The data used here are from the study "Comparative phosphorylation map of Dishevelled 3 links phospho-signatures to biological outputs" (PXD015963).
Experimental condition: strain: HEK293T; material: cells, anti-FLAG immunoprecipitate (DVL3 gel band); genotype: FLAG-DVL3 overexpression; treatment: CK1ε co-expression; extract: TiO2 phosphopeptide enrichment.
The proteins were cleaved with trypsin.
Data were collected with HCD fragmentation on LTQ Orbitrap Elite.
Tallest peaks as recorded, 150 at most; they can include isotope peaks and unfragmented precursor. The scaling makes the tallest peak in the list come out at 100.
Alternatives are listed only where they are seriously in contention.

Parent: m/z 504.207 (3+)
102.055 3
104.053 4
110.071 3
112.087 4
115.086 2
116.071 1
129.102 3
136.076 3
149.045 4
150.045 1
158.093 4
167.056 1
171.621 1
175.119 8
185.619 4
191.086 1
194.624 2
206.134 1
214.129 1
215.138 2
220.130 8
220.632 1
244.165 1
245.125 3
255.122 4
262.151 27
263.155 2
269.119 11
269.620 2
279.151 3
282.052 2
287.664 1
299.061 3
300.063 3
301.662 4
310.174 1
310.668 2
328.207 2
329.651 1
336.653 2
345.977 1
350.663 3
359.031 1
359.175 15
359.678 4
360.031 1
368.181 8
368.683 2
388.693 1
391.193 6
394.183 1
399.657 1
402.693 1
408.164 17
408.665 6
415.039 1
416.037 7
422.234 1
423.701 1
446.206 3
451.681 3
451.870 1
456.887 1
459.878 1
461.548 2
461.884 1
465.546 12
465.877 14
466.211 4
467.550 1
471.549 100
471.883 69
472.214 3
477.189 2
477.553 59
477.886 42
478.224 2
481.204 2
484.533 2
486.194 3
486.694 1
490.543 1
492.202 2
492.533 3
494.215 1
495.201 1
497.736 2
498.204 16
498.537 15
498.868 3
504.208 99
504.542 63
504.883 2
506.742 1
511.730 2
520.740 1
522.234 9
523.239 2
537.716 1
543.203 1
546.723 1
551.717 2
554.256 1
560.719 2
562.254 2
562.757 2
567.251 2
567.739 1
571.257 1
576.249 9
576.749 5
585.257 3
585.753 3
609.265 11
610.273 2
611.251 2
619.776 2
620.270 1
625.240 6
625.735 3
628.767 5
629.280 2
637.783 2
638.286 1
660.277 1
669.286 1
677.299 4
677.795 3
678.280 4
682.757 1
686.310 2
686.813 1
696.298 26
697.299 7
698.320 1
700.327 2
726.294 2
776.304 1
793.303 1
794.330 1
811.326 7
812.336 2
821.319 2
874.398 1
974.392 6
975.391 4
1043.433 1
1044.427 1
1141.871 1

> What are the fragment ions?
  102.055 Imm-E
  104.053 Imm-M
  112.087 Imm-R-NH3
  136.076 Imm-Y
  158.093 y1-NH3
  175.119 y1
  185.619 b3^2+
  214.129 b2
  220.130 b4-H3PO4^2+
  220.632 b4-H3PO4^2+ isotope
  245.125 y2-NH3
  262.151 y2
  263.155 y2 isotope
  269.119 b4^2+
  269.620 b4^2+ isotope
  301.662 b5-H3PO4^2+
  359.175 b6-H3PO4^2+
  359.678 b6-H3PO4^2+ isotope
  391.193 y3
  402.693 b7-H3PO4^2+
  408.164 b6^2+
  408.665 b6^2+ isotope
  446.206 b8-H3PO4^2+
  451.681 b7^2+
  471.549 prec-H3PO4^3+
  471.883 prec-H3PO4^3+ isotope
  472.214 prec-H3PO4^3+ 2nd isotope
  486.194 b8-H2O^2+
  486.694 b8-H2O^2+ isotope
  495.201 b8^2+
  498.204 prec-H2O^3+
  498.537 prec-H2O^3+ isotope
  498.868 prec-H2O^3+ 2nd isotope
  504.208 prec^3+
  504.542 prec^3+ isotope
  511.730 b9-H3PO4^2+
  522.234 y4
  523.239 y4 isotope
  551.717 b9-H2O^2+
  560.719 b9^2+
  576.249 b10-H3PO4^2+
  576.749 b10-H3PO4^2+ isotope
  609.265 y5
  610.273 y5 isotope
  625.240 b10^2+
  628.767 y11-H3PO4^2+
  678.280 y6-H2O
  696.298 y6
  697.299 y6 isotope
  811.326 y7
  812.336 y7 isotope
  974.392 y8
  975.391 y8 isotope

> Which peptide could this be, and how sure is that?
#1 RGRS[Phospho]YDSSMESR: near certain, 99%

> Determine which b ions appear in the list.
b2, b3, b4, b6, b7, b8, b9 and b10.

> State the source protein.
Pre-mRNA-splicing factor CWC22 homolog (CWC22, Q9HCG8), residues 58 to 69.

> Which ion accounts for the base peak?
Identity of m/z 471.549: prec-H3PO4^3+ - the whole peptide after loss of phosphoric acid.